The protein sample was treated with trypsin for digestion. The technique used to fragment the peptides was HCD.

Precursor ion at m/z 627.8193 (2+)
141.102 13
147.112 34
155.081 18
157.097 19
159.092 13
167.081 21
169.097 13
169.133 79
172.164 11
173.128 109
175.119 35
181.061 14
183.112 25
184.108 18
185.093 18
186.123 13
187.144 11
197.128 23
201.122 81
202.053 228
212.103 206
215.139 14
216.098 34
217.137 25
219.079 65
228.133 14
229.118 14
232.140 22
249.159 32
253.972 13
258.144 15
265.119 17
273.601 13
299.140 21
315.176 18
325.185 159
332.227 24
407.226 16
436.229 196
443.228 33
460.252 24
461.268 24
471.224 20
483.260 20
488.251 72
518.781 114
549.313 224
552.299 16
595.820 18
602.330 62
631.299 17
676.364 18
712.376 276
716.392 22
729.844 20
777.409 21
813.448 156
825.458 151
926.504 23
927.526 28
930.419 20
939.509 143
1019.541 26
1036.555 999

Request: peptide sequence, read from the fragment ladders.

The precursor ion at m/z 627.8193 carries charge 2+, so its neutral mass is 1253.624 Da.

y series, read from the C-terminus, beginning at water plus a proton (19.018):
y1 175.119: +156.101 = R
y2 232.140: +57.021 = G
y4 436.229: +204.089 = a gap, perhaps F + G
y5 549.313: +113.084 = L/I
y6 712.376: +163.063 = Y
y7 825.458: +113.082 = L/I
y8 939.509: +114.051 = N
y9 1036.555: +97.046 = P
Remainder from the last y ion to MH+: 218.08 = a gap, perhaps A + M(+15.99), or M + S

From these steps alone: [218.08]PNLYL[204.089]GR. I and L are not distinguished.

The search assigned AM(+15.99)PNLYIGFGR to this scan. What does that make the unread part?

218.08 Da is AM(+15.99), whose residues add up to 218.073.
204.089 Da is GF, whose residues add up to 204.090.
Calculated mass 1253.623 Da; observed 1253.624 Da.

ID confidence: 99%
Fragment annotation: b2-64 (155.08) | y1 (175.12) | internal PN-28 (184.11) | internal PN (212.10) | b2 (219.08) | internal NL (228.13) | y2 (232.14) | internal PNL (325.19) | y4 (436.23) | internal PNLY (488.25) | y9(2+) (518.78) | y5 (549.31) | parent-64(2+) (595.82) | y6 (712.38) | y7 (825.46) | y8 (939.51) | y9 (1036.56)